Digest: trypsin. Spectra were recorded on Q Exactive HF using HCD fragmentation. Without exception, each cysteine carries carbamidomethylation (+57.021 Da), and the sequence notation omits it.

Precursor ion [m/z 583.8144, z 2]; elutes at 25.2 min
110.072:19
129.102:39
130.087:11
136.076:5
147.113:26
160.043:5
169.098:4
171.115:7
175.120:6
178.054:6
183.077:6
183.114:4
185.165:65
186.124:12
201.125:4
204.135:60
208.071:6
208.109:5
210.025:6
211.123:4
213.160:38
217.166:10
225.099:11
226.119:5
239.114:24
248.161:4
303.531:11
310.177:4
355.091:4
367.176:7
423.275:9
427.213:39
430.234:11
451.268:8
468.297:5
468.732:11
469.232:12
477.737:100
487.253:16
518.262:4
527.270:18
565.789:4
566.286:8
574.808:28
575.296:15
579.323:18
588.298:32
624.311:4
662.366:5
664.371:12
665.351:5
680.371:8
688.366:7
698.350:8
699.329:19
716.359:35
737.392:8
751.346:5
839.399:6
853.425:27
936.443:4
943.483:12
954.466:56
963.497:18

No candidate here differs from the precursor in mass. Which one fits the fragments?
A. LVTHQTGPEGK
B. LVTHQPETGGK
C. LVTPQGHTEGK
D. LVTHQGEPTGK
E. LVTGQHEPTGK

It's A: LVTHQTGPEGK.

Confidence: secure, 99%
Peaks accounted for: 147.11 y1+; 204.14 y2+; 430.23 y4+; 487.25 y5+; 588.30 y6+; 716.36 y7+; 853.43 y8+; 427.21 y8++; 954.47 y9+; 477.74 y9++; 527.27 y10++; 213.16 b2+; 451.27 b4+; 579.32 b5+; 680.37 b6+; 737.39 b7+; 963.50 b9+; 129.10 y1-H2O+; 130.09 y1-NH3+; 186.12 y2-H2O+; 698.35 y7-H2O+; 699.33 y7-NH3+; 468.73 y9-H2O++; 518.26 y10-H2O++; 662.37 b6-H2O+; 185.17 a2+; 423.28 a4+; 574.81 precursor-H2O++; 575.30 precursor-NH3++; 183.11 internal VT-H2O; 201.13 internal VT; 239.11 internal TH; 367.18 internal THQ; 110.07 Imm-H; 469.23 y9-H2O++ isotope